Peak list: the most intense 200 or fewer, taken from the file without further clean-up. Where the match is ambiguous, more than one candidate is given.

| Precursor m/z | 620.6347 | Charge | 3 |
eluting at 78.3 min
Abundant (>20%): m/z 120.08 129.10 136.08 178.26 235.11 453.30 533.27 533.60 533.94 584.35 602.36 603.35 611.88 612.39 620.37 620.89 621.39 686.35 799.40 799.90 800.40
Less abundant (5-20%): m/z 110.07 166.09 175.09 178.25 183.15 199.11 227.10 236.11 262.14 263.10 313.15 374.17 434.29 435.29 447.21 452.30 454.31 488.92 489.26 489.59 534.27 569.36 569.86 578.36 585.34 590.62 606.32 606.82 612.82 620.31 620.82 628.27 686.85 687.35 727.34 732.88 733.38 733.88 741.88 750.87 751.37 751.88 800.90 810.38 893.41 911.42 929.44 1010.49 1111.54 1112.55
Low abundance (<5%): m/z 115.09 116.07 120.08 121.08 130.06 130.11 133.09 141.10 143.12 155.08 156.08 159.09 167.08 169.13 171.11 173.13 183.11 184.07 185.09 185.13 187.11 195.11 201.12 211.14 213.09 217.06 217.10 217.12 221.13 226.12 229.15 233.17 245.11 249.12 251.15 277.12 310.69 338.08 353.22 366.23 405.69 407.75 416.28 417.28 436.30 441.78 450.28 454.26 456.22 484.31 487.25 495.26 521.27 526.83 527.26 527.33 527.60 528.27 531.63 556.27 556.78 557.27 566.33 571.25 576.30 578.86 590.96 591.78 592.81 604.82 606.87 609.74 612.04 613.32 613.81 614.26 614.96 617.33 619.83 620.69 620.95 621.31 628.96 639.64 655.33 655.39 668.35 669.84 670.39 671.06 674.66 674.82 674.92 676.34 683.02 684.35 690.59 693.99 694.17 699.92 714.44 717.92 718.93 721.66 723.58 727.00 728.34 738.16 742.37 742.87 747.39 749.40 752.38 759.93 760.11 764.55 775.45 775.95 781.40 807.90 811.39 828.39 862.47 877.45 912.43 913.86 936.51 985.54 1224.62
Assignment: DFPEFLTMMARKMKD
Match probability: 99%
Modifications: none
Chemical formula: C82H130N20O23S3
Calculated mass: 1858.8780 Da
Intensity explained: 32%
Cleavages seen: 8 of 14
Protein match: Calmodulin-1 (CALM1, P0DP23)
Organism: Homo sapiens
Measured neutral mass: 1858.882 Da
Order not shown by the fragments: D1-F2, M8-R11, K12-M13, K14-D15
Fragment ions:
m/z 120.08: immonium F
m/z 235.11: a(2)
m/z 799.40: y(13)^2
m/z 799.90: y(13)^2 isotope
m/z 533.27: y(13)^3
m/z 533.60: y(13)^3 isotope
m/z 533.94: y(13)^3 2nd isotope
m/z 686.35: y(11)^2
m/z 800.40: y(13)^2 2nd isotope
m/z 686.85: y(11)^2 isotope
m/z 750.87: y(12)^2
m/z 751.37: y(12)^2 isotope
m/z 687.35: y(11)^2 2nd isotope
m/z 800.90: y(13)^2 3rd isotope
m/z 1111.54: y(9)
m/z 534.27: y(13)^3 3rd isotope
m/z 374.17: internal-FPE
m/z 236.11: a(2) isotope
m/z 612.82: y(10)^2
m/z 263.10: b(2)
m/z 751.88: y(12)^2 2nd isotope
m/z 1010.49: y(8)
m/z 262.14: y(2)
m/z 556.27: y(9)^2
m/z 521.27: y(4)
m/z 752.38: y(12)^2 3rd isotope
m/z 613.32: y(10)^2 isotope
m/z 121.08: immonium F isotope
m/z 556.78: y(9)^2 isotope
m/z 1224.62: y(10)
m/z 614.96: parent-NH3^3
m/z 245.11: y(2)-NH3
m/z 487.25: internal-PEFL

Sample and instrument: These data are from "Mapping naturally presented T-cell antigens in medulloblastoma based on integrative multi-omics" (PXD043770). Species: Homo sapiens. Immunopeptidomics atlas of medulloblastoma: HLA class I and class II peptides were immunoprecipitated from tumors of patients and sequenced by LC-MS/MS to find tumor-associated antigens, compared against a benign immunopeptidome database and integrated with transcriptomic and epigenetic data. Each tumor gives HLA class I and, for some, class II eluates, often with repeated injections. Recorded for this sample: material: brain tumor tissue; clinical group: medulloblastoma; extract: HLA class II immunoprecipitation (Tü39 and L243). Protease digestion: not performed. Precursors were fragmented using HCD; instrument: Orbitrap Fusion Lumos.